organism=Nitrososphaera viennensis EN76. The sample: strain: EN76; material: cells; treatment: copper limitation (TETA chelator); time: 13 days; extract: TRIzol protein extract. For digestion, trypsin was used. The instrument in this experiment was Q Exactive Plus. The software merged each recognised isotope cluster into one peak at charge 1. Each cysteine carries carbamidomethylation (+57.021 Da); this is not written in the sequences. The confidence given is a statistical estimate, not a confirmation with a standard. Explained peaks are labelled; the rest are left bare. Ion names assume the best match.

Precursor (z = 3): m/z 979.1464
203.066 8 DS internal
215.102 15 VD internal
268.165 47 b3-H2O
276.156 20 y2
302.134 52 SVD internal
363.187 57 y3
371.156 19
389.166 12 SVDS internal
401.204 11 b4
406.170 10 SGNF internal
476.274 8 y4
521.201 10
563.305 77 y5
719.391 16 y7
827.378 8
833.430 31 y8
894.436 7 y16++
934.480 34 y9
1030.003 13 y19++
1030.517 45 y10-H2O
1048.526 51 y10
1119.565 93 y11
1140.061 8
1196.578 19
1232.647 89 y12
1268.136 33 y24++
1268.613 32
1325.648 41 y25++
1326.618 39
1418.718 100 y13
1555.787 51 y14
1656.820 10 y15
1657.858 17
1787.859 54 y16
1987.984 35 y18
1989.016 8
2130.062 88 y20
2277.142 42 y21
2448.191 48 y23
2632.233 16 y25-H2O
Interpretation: VSVDSGNFAATVMTHWLANTNGVSLSEK (confidence 99%)
Calculated mass: 2934.4182 Da
Precursor error: -0.3 ppm
Intensity explained: 88%
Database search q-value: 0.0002
Species: Nitrososphaera viennensis
Neutral mass: 2934.417 Da